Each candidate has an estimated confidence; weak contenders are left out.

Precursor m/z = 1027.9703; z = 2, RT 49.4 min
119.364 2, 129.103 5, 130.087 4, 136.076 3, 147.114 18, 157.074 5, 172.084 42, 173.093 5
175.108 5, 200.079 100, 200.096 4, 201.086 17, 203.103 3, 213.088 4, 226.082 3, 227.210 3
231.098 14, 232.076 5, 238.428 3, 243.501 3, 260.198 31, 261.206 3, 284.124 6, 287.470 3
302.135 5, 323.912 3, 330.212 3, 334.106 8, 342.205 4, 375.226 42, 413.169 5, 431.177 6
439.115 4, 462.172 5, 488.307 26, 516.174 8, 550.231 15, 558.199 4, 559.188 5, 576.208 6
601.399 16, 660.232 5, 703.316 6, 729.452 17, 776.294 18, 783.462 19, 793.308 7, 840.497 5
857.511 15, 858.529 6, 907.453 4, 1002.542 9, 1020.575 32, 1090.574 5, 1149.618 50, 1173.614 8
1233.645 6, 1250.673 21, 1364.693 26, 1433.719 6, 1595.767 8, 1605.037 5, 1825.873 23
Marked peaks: 147.11 y1, 260.20 y2, 375.23 y3, 488.31 y4, 601.40 y5, 729.45 y6, 857.51 y7, 1020.58 y8, 1149.62 y9, 1250.67 y10, 1364.69 y11, 129.10 y1-H2O, 130.09 y1-NH3, 1233.65 y10-NH3, 203.10 internal TE-CO, 213.09 internal TE-H2O, 231.10 internal TE, 342.21 internal LLD, 136.08 imm. Y
Peptide: [+43.0058]-ETEC[+57.0215]QNTEYQQLLDIK
Certainty: very strong
Theoretical neutral mass: 2053.9263 Da
Matched intensity: 45%
Bonds covered: 11 of 15
Species: Homo sapiens
Order taken from the database: E1-Q5

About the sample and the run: Biological source: Homo sapiens. MS/MS fragmentation: HCD.